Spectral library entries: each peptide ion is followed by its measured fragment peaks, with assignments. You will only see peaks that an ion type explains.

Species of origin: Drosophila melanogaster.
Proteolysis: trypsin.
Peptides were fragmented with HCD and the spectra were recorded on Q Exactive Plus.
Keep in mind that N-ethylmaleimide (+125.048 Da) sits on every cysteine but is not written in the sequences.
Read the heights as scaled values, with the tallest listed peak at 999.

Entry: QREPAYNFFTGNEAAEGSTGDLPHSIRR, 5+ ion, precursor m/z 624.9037
430.206 | 94 (b7^2+)
439.770 | 325 (y7^2+)
503.742 | 147 (b8^2+)
525.795 | 235 (y9^2+)
576.319 | 149 (y10^2+)
582.300 | 229 (b5)
619.836 | 216 (y11^2+)
639.343 | 82 (y12-H2O^2+)
648.345 | 999 (y12^2+)
703.863 | 163 (y13-H2O^2+)
712.866 | 630 (y13^2+)
745.365 | 189 (b6)
748.384 | 788 (y14^2+)
769.343 | 198 (b13-NH3^2+)
777.853 | 146 (b13^2+)
778.353 | 158 (b13^2+ iso1)
783.903 | 296 (y15^2+)
804.861 | 65 (b14-NH3^2+)
848.424 | 68 (y16^2+)
859.406 | 260 (b7)
933.958 | 120 (y18^2+)
984.481 | 75 (y19^2+)
1006.474 | 111 (b8)
1153.542 | 74 (b9)
Confidence in the match: 99%

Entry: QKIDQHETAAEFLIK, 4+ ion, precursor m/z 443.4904
129.102 | 731 (y1-H2O)
130.086 | 480 (y1-NH3)
147.113 | 999 (y1)
187.145 | 120 (y3^2+)
201.087 | 170 (int(AE))
233.165 | 216 (int(FL-CO))
239.150 | 156 (b2-H2O)
240.135 | 270 (b2-NH3)
242.187 | 137 (y2-H2O)
260.197 | 825 (y2)
260.679 | 151 (y4^2+)
261.160 | 361 (int(FL))
373.281 | 599 (y3)
431.215 | 160 (b7-H2O^2+)
440.218 | 125 (b7^2+)
481.738 | 464 (b8-H2O^2+)
490.743 | 190 (b8^2+)
517.258 | 471 (b9-H2O^2+)
520.350 | 752 (y4)
526.262 | 305 (b9^2+)
552.774 | 247 (b10-H2O^2+)
553.272 | 374 (b10-NH3^2+)
561.781 | 252 (b10^2+)
617.297 | 205 (b11-H2O^2+)
617.790 | 125 (b11-NH3^2+)
626.301 | 250 (b11^2+)
631.382 | 298 (y5-H2O)
649.393 | 242 (y5)
720.429 | 109 (y6)
Confidence in the match: 99%

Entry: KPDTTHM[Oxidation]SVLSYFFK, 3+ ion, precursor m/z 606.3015
129.102 | 999 (y1-H2O)
130.086 | 244 (y1-NH3)
136.076 | 453 (imm. Y)
147.113 | 402 (y1)
294.181 | 280 (y2)
340.671 | 209 (b6^2+)
414.190 | 206 (b7^2+)
441.249 | 148 (y3)
448.700 | 168 (b8-H2O^2+)
584.970 | 184 (precursor-CH4SO^3+)
585.306 | 280 (precursor-CH4SO^3+ iso1)
598.290 | 168 (b11-H2O^2+)
600.299 | 204 (precursor-H2O^3+)
600.632 | 258 (precursor-NH3^3+)
680.336 | 172 (b6)
691.346 | 189 (y5)
796.379 | 162 (y13^2+)
804.431 | 413 (y6)
812.903 | 410 (y14-CH4SO^2+)
844.902 | 544 (y14^2+)
903.501 | 174 (y7)
990.530 | 252 (y8)
Confidence in the match: 99%

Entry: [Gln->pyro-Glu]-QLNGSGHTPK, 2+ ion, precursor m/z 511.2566
74.061 | 104 (imm. T)
84.045 | 211 (a1)
84.081 | 803 (imm. K-NH3)
86.097 | 459 (imm. L/I)
87.056 | 327 (imm. N)
101.072 | 85 (imm. Q)
101.108 | 99 (imm. K)
110.072 | 264 (imm. H)
129.102 | 874 (y1-H2O)
130.086 | 170 (y1-NH3)
147.113 | 417 (y1)
172.071 | 95 (int(NG))
197.129 | 463 (a2)
225.124 | 137 (b2)
226.155 | 156 (y2-H2O)
244.166 | 744 (y2)
313.665 | 86 (y6^2+)
339.166 | 290 (b3)
342.177 | 291 (y7^2+)
345.213 | 281 (y3)
390.193 | 208 (y8-H2O^2+)
390.685 | 222 (y8-NH3^2+)
396.188 | 140 (b4)
399.199 | 600 (y8^2+)
502.251 | 999 (precursor-H2O^2+)
502.746 | 572 (precursor-NH3^2+)
539.294 | 186 (y5)
626.323 | 166 (y6)
649.306 | 143 (a7)
665.334 | 118 (y7-H2O)
677.300 | 198 (b7)
683.347 | 219 (y7)
778.348 | 388 (b8)
Confidence in the match: 99%

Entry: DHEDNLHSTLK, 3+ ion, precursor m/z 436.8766
102.055 | 156 (imm. E)
110.072 | 611 (imm. H)
129.103 | 999 (y1-H2O)
130.087 | 526 (y1-NH3)
147.113 | 597 (y1)
225.098 | 121 (a2)
253.093 | 262 (b2)
398.535 | 188 (y10^3+)
430.873 | 233 (precursor-H2O^3+)
431.177 | 96 (b7^2+)
448.277 | 205 (y4)
465.689 | 136 (b8-H2O^2+)
516.213 | 211 (b9-H2O^2+)
528.769 | 97 (y9^2+)
585.338 | 97 (y5)
611.207 | 173 (b5)
724.289 | 121 (b6)
Confidence in the match: 99%